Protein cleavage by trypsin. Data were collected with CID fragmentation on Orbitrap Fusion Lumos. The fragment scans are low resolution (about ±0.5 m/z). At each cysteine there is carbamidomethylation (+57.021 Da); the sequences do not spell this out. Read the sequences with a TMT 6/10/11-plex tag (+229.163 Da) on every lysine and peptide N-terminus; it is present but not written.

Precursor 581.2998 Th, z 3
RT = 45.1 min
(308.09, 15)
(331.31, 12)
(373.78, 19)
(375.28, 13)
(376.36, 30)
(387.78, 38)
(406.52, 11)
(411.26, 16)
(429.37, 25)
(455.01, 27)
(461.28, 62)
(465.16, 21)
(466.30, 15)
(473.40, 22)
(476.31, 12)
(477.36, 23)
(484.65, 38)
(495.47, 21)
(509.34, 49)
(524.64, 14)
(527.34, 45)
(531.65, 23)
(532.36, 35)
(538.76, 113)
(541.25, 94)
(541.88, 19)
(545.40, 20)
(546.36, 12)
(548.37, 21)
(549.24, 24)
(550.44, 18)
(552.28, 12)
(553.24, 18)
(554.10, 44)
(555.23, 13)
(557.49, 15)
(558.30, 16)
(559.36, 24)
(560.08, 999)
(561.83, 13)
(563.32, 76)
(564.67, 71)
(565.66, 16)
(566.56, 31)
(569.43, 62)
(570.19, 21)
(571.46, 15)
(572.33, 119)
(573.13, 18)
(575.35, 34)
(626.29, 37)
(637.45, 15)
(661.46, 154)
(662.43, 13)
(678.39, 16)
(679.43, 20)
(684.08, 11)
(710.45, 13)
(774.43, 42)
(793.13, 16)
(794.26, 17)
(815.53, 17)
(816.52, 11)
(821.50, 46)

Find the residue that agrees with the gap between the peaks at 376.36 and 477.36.
The residue mass of threonine (T) is 101.05, which matches the gap of 101.00.

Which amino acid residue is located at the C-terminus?
That is lysine (K).

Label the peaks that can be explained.
* 376.36 = y1+
* 477.36 = y2+
* 661.46 = y4+
* 821.50 = y5+
* 774.43 = b4+
* 387.78 = b4++
* 461.28 = b5++
* 541.25 = b6++
* 662.43 = y4+ isotope

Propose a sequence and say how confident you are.
FM(ox)IHM(ox)CPSTK - 99%

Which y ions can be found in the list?
y1, y2, y4 and y5.